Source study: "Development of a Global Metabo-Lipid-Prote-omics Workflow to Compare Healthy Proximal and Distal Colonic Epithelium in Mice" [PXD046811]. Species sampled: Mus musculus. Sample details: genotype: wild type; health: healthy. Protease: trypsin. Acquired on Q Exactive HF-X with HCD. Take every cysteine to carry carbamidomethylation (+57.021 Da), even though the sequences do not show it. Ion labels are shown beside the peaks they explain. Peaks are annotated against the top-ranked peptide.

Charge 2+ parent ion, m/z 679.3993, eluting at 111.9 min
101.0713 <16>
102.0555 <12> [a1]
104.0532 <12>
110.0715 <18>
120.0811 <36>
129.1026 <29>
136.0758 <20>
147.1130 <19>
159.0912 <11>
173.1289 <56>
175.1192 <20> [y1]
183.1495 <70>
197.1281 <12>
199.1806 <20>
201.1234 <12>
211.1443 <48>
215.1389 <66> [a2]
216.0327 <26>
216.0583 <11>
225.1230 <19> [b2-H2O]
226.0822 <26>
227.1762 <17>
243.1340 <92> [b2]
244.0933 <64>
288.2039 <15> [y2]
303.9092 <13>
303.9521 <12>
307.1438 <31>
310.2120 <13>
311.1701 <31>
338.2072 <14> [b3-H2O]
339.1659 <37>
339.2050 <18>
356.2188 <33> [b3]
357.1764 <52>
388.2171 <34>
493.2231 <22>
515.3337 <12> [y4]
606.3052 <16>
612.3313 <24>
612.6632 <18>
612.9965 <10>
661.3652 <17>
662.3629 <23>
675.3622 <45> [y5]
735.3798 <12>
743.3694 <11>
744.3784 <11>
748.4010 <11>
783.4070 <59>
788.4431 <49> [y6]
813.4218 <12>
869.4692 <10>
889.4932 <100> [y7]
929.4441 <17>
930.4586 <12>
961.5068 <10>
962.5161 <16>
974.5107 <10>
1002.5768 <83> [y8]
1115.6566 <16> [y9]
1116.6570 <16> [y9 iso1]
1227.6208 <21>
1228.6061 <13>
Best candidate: ELILTLCNLIR
Assignment confidence: 99%
Mods: only the fixed ones; Calculated mass: 1356.7799 Da; Matched intensity: 35%; Bond coverage: 8 of 10; Protein: Enoyl-[acyl-carrier-protein] reductase, mitochondrial (Mecr, Q9DCS3); Position in protein: 326-336; Species: Mus musculus
Another precursor seems to contribute: ENLLPLQGQLWHLWCK (3+, m/z 679.03): y1 147.1130, b2 244.0933, y2 307.1438, b3 357.1764, y3 493.2231, y4 606.3052, y5 743.3694, y6 929.4441